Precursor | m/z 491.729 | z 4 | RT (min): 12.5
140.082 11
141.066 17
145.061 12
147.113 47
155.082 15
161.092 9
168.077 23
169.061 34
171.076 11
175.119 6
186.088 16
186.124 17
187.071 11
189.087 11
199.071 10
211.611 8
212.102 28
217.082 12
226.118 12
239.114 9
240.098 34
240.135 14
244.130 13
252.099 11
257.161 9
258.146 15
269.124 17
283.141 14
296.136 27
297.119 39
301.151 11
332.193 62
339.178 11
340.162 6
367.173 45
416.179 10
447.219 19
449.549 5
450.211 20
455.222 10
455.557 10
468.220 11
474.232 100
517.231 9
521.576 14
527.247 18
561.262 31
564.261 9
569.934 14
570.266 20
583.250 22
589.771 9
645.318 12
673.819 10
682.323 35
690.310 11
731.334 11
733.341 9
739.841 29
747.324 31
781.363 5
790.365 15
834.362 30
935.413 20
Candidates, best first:
  QGAGATN(+0.98)GKDKTSGENDGQK | 98%
Mods: deamidation on N7
Chemical formula: C76H126N26O35
Share of listed intensity explained: 71%
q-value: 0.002
Protein match: Calmodulin regulator protein PCP4 (PCP4, P48539)
Residues: 5-24
Organism: Homo sapiens
Observed mass: 1962.887 Da
Order not fixed by the main ion series: Q1-G2, G4-A5, G8-K9, D10-K11, G18-Q19
Ion assignments: 147.113 = y1; 332.193 = y3; 447.219 = y4; 561.262 = y5; 690.310 = y6; 747.324 = y7; 834.362 = y8; 935.413 = y9; 589.771 = y11²⁺; 682.323 = y13²⁺; 455.222 = y13³⁺; 739.841 = y14²⁺; 790.365 = y15²⁺; 527.247 = y15³⁺; 569.934 = y17³⁺; 186.088 = b2; 257.161 = y2-H2O; 258.146 = y2-NH3; 673.819 = y13-NH3²⁺; 731.334 = y14-NH3²⁺; 781.363 = y15-H2O²⁺; 168.077 = b2-H2O; 169.061 = b2-NH3; 239.114 = b3-H2O; 240.098 = b3-NH3; 296.136 = b4-H2O; 297.119 = b4-NH3; 367.173 = b5-H2O; 468.220 = b6-H2O; 583.250 = b7-H2O; 145.061 = int(SG); 161.092 = int(TS-CO); 171.076 = int(TS-H2O); 186.124 = int(GK); 187.071 = int(GE); 189.087 = int(TS); 199.071 = int(TN(+0.98)-H2O); 217.082 = int(TN(+0.98)); 244.130 = int(KD); 301.151 = int(N(+0.98)GK); 416.179 = int(N(+0.98)GKD); 455.557 = y13³⁺ iso1; 570.266 = y17³⁺ iso1

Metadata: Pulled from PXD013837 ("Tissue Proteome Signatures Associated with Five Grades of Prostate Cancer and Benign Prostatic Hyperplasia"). Taxonomy: Homo sapiens. Recorded for this sample: material: prostate tissue; clinical group: benign prostatic hyperplasia. The protease used was trypsin. Tandem mass spectra were obtained on Q Exactive by means of HCD fragmentation.